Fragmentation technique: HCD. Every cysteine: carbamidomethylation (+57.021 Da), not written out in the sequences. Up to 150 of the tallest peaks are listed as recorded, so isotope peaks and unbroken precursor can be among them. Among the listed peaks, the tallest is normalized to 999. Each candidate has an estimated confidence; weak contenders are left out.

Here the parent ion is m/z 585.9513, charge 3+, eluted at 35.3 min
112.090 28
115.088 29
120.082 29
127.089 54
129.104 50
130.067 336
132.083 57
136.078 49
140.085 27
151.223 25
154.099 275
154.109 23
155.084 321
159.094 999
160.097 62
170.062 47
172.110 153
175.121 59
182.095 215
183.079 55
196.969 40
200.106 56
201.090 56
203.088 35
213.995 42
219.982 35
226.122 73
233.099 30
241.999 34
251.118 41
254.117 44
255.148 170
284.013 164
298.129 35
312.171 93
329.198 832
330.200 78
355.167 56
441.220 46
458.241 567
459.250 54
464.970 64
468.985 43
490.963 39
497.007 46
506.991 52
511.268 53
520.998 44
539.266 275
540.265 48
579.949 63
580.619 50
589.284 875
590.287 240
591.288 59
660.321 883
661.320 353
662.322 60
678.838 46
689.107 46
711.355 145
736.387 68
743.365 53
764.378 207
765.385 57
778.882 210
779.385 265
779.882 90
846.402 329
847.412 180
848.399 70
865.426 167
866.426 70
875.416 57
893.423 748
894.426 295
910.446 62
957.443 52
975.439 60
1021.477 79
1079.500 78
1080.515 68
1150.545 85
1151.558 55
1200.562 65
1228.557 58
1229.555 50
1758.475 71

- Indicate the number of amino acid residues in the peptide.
  Peptide length = 15 residues.

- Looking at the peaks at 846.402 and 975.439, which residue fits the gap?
  The gap is 129.037, which matches glutamate (E), residue mass 129.043.

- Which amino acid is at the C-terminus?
  R, arginine.

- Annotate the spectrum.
  175.12 y1 +R; 329.20 y3 +GP; 458.24 y4 +E; 589.28 y5 +M; 660.32 y6 +A; 846.40 y7 +W; 975.44 y8 +E; 1200.56 y10 +PQ; 678.84 y11++ +R; 743.37 y12++ +E; 778.88 y13++ +A; 200.11 b2 +QA; 910.45 b8; 255.15 y2-NH3; 312.17 y3-NH3; 441.22 y4-NH3; 957.44 y8-H2O; 182.10 b2-H2O; 183.08 b2-NH3; 254.12 b3-NH3; 539.27 b5-NH3; 764.38 b7-NH3; 893.42 b8-NH3; 1079.50 b9-NH3; 1150.55 b10-NH3; 172.11 a2; 579.95 precursor-H2O+++; 127.09 internal GP-CO; 155.08 internal GP; 201.09 internal AE; 203.09 internal AM; 226.12 internal PQ; 355.17 internal PQE; 511.27 internal ERPQ; 112.09 imm(R-NH3); 159.09 imm(W); 160.10 imm(W) 13C; 330.20 y3 13C; 540.27 b5-NH3 13C; 590.29 y5 13C; 591.29 y5 13C2; 661.32 y6 13C; 662.32 y6 13C2; 765.39 b7-NH3 13C; 779.39 y13++ 13C; 779.88 y13++ 13C2; 847.41 y7 13C; 894.43 b8-NH3 13C; 1151.56 b10-NH3 13C

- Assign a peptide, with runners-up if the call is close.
  1. QAAERPQEWAMEGPR [very high]

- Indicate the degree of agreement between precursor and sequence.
  m/z calculated: 585.9459. Resulting error: +9.2 ppm.